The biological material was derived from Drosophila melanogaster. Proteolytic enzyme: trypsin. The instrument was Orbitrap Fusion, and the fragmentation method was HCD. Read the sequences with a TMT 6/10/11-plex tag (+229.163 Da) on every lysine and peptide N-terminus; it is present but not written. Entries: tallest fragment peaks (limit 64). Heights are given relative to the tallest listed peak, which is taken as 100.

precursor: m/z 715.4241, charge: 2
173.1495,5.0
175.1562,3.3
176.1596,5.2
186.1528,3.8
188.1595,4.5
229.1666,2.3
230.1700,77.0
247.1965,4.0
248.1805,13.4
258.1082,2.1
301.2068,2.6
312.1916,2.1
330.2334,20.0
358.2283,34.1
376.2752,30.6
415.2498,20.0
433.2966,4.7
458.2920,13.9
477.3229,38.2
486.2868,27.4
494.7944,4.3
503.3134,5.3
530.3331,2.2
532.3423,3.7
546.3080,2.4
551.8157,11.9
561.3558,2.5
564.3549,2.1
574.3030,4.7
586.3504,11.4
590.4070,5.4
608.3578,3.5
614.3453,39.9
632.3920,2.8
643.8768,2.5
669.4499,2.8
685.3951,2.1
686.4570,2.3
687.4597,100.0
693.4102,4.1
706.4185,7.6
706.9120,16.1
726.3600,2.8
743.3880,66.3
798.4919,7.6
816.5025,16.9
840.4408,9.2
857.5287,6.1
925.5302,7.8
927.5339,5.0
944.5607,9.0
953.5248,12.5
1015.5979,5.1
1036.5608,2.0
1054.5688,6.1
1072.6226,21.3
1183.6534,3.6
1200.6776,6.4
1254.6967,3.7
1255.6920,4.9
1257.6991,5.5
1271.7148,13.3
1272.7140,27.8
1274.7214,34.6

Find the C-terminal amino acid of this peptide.
Lysine, i.e. K.

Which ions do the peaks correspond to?
376.28 y1+ +K; 477.32 y2+ +T; 590.41 y3+ +I; 687.46 y4+ +P; 816.50 y5+ +E; 944.56 y6+ +Q; 1015.60 y7+ +A; 1072.62 y8+ +G; 358.23 b1+ +Q; 415.25 b2+ +G; 486.29 b3+ +A; 614.35 b4+ +Q; 743.39 b5+ +E; 840.44 b6+ +P; 953.52 b7+ +I; 1054.57 b8+ +T; 669.45 y4-H2O+; 798.49 y5-H2O+; 927.53 y6-NH3+; 726.36 b5-NH3+; 1036.56 b8-H2O+; 330.23 a1+; 458.29 a3+; 586.35 a4+; 925.53 a7+; 706.42 prec-H2O++; 706.91 prec-NH3++; 258.11 internal QE; 312.19 internal PIT; 230.17 whole tag

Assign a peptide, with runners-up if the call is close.
QGAQEPITK
ID confidence: confident, 99%
Not ruled out: none

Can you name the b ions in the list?
b1, b2, b3, b4, b5, b6, b7 and b8.

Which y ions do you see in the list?
y1, y2, y3, y4, y5, y6, y7 and y8.

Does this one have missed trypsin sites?
None.